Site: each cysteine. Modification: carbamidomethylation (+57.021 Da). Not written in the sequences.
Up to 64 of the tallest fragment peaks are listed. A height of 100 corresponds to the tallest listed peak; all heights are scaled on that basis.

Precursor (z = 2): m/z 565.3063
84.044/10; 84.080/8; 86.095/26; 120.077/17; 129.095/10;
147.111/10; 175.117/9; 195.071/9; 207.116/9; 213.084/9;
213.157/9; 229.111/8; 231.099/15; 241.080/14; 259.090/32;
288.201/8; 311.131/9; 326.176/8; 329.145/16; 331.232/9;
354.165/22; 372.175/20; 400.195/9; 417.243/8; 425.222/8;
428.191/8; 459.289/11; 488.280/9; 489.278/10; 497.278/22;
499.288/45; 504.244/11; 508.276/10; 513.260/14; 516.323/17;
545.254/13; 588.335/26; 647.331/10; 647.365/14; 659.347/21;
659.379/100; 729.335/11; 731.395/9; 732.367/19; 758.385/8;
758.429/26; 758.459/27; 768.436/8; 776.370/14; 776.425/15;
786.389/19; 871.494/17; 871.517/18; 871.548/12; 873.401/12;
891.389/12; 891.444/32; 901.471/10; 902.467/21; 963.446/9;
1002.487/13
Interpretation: EELVAEQAIK (65%) / EELVAEQALK (30%)
Fragment matches for the first candidate: 259.090 = b2; 86.095 = imm L/I; 588.335 = y5; 758.429 = y7; 354.165 = b3-H2O; 372.175 = b3; 871.517 = y8; 329.145 = internal AEQ; 231.099 = a2; 241.080 = b2-H2O; 459.289 = y4; 147.111 = y1; 84.044 = imm E-H2O; 311.131 = internal AEQ-H2O; 331.232 = y3; 84.080 = imm K-NH3

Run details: Species: Homo sapiens. The sample: strain: 201B7 induced pluripotent stem cell line (passage 32); material: cell lysate tryptic digest. Enzyme: trypsin. Instrument for these spectra: TripleTOF 5600.